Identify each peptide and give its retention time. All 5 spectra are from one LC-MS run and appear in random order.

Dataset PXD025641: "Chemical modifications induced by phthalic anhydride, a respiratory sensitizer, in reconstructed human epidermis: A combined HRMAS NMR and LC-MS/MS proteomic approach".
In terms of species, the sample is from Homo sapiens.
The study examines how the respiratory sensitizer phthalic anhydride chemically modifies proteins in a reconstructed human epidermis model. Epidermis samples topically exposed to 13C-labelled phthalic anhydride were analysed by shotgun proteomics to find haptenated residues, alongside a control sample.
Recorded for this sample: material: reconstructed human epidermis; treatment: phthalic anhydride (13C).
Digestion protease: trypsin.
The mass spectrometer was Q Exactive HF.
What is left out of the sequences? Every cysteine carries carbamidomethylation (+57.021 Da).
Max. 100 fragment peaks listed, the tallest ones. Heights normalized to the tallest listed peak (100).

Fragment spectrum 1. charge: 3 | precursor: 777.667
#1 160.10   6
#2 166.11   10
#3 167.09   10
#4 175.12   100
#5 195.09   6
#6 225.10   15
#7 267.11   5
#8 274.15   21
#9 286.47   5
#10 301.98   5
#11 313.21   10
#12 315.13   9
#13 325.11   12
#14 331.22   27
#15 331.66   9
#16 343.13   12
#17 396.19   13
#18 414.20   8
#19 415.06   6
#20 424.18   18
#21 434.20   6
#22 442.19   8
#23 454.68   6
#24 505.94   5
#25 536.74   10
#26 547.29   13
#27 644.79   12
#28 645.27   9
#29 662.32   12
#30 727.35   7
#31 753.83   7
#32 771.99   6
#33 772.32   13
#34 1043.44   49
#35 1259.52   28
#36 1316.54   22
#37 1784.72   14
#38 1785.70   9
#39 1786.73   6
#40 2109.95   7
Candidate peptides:
#1 [-17.0265]-QGSSVSQDRDSEGHSEDSERR (0.99)
Marked peaks: y2++ 166.11, int(GH-CO) 167.09, y1+ 175.12, int(GH) 195.09, int(HS) 225.10, y4++ 274.15, y2-H2O+ 313.21, b4-H2O+ 325.11, y2+ 331.22, y5++ 331.66, b4+ 343.13, y6++ 396.19, a5+ 414.20, b5-H2O+ 424.18, b5+ 442.19, y9++ 536.74, y4+ 547.29, y11++ 644.79, y5+ 662.32, precursor-NH3+++ 771.99, b8+ 772.32, b10+ 1043.44, b12+ 1259.52, b13+ 1316.54, b17+ 1784.72
Retention time: 29.4 min

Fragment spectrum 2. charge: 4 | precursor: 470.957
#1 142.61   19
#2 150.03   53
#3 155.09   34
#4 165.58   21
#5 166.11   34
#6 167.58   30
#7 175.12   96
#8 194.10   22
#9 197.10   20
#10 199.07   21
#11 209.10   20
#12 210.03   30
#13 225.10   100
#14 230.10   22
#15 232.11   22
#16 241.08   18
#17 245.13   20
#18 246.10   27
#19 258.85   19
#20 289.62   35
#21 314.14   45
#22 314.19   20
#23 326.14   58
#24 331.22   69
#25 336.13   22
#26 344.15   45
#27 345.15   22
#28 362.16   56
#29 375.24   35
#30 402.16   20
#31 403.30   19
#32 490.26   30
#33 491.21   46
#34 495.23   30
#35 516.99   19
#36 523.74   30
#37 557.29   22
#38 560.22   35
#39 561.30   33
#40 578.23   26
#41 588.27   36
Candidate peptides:
#1 HSHESQEGPCGTQDRR (0.99)
Marked peaks: y2++ 166.11, y1+ 175.12, a2+ 197.10, b2+ 225.10, b4++ 246.10, b5++ 289.62, y2-NH3+ 314.19, y2+ 331.22, b3-H2O+ 344.15, b3+ 362.16, b4+ 491.21, y8++ 495.23, y9++ 523.74, y4-NH3+ 557.29, b5-H2O+ 560.22, b5+ 578.23, y10++ 588.27
Retention time: 13.7 min

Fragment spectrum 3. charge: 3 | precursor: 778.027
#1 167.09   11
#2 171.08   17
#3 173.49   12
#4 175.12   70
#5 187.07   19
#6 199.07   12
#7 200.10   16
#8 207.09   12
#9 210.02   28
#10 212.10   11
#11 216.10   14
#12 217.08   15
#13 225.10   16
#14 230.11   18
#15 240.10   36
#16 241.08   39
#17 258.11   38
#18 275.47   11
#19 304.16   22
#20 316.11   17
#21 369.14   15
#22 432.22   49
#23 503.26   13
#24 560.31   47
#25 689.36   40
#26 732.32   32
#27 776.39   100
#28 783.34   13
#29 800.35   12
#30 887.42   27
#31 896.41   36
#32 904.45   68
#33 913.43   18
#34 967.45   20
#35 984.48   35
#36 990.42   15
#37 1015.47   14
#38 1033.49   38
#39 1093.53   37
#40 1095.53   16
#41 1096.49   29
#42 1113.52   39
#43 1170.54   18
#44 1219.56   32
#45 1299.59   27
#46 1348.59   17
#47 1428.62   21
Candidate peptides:
#1 QEQERELAEGEEQSEKQER (0.99)
Marked peaks: y1+ 175.12, int(EG) 187.07, int(SE-H2O) 199.07, int(QS) 216.10, int(SE) 217.08, a2+ 230.11, b2-H2O+ 240.10, b2-NH3+ 241.08, b2+ 258.11, y2+ 304.16, int(EGE) 316.11, b3-NH3+ 369.14, y3+ 432.22, y4+ 560.31, y5+ 689.36, y6+ 776.39, b6-NH3+ 783.34, b6+ 800.35, y7-NH3+ 887.42, b7-NH3+ 896.41, y7+ 904.45, b7+ 913.43, b8-NH3+ 967.45, b8+ 984.48, y8-H2O+ 1015.47, y8+ 1033.49, b9-NH3+ 1096.49, b9+ 1113.52, b10+ 1170.54, y10+ 1219.56, b11+ 1299.59, y11+ 1348.59, b12+ 1428.62
Retention time: 48.8 min

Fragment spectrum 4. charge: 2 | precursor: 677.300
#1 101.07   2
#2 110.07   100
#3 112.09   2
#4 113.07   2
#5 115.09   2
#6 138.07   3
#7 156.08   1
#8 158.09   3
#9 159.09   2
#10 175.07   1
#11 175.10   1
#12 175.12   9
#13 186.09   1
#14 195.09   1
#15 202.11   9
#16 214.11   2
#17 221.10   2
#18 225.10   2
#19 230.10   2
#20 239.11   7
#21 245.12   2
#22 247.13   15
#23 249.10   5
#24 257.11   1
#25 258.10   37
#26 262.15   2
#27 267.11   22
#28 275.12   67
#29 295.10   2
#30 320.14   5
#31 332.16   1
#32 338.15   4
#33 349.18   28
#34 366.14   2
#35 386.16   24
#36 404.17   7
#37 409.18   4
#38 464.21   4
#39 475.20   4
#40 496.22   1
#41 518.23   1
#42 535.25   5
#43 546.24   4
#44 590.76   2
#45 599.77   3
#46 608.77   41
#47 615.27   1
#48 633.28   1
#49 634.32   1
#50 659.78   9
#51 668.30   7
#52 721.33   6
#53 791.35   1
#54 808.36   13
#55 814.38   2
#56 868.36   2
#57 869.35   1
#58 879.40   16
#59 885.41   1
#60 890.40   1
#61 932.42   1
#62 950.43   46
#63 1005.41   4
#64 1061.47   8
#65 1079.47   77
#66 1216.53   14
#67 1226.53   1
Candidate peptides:
#1 HHEAASWADSSR (0.99)
Marked peaks: Imm-H 110.07, Imm-R-NH3 112.09, y1-NH3+ 158.09, Imm-W 159.09, int(SS) 175.07, y1+ 175.12, int(HE-CO) 239.11, y2-NH3+ 245.12, a2+ 247.13, int(HE-H2O) 249.10, b2-H2O+ 257.11, y2+ 262.15, int(HE) 267.11, b2+ 275.12, int(HEA-H2O) 320.14, y3-NH3+ 332.16, int(HEA) 338.15, y3+ 349.18, b3-H2O+ 386.16, b3+ 404.17, int(HEAA) 409.18, y4+ 464.21, b4+ 475.20, y5+ 535.25, b5+ 546.24, y11-H2O++ 599.77, y11++ 608.77, b6-H2O+ 615.27, b6+ 633.28, precursor-H2O++ 668.30, y6+ 721.33, y7+ 808.36, y8+ 879.40, b8+ 890.40, y9-H2O+ 932.42, y9+ 950.43, b9+ 1005.41, y10-H2O+ 1061.47, y10+ 1079.47, y11+ 1216.53
Retention time: 30.1 min

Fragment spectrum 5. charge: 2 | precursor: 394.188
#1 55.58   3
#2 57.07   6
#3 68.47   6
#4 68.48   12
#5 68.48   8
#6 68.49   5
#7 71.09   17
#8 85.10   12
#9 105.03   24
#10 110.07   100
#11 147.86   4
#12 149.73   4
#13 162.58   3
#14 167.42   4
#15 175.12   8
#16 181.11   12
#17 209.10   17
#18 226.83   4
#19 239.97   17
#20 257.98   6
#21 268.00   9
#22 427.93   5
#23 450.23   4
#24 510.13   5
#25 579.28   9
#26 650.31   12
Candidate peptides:
#1 HAETSSR (0.99)
Marked peaks: Imm-H 110.07, y1+ 175.12, a2+ 181.11, b2+ 209.10, y4+ 450.23, y5+ 579.28, y6+ 650.31
Retention time: 3.8 min